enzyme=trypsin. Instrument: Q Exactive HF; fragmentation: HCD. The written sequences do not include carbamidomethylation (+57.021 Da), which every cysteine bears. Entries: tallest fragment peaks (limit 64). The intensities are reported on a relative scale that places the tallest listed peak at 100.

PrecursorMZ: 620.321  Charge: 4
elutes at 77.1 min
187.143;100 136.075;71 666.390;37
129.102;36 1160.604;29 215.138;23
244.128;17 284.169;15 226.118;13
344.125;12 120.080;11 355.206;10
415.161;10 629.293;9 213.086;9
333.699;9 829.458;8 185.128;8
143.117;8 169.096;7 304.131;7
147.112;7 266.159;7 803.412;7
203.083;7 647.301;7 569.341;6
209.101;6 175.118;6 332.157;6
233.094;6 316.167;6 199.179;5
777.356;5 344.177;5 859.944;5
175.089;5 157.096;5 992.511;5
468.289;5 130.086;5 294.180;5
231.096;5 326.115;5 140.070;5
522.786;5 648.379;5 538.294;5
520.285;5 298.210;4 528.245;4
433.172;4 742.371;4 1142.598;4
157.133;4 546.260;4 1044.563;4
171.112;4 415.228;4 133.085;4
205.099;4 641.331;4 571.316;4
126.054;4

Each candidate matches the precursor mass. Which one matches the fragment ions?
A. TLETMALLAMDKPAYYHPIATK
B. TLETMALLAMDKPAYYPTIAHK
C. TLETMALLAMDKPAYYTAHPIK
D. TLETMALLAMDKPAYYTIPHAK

Answer: B

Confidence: 99%
Annotation:
187.143 a2
136.075 Imm-Y
666.390 y6
129.102 y1-H2O
1160.604 y10
215.138 b2
244.128 internal-DK
284.169 y2
355.206 y3
629.293 b6-H2O
213.086 internal-ET-H2O
333.699 y6^2
829.458 y7
185.128 internal-AL
169.096 internal-PA
304.131 internal-TMA
147.112 y1
266.159 y2-H2O
803.412 y14^2
203.083 internal-MA
647.301 b6
569.341 y5
209.101 internal-AH
332.157 internal-PAY
233.094 internal-TM
316.167 internal-MAL
344.177 b3
859.944 y15^2
175.089 internal-MA-CO
992.511 y8
468.289 y4
130.086 y1-NH3
231.096 internal-ET
648.379 y6-H2O
520.285 internal-PTIAH
298.210 internal-ALL
433.172 internal-ETMA
742.371 b7-H2O
1142.598 y10-H2O
157.133 internal-AL-CO
415.228 y7^2
205.099 internal-TM-CO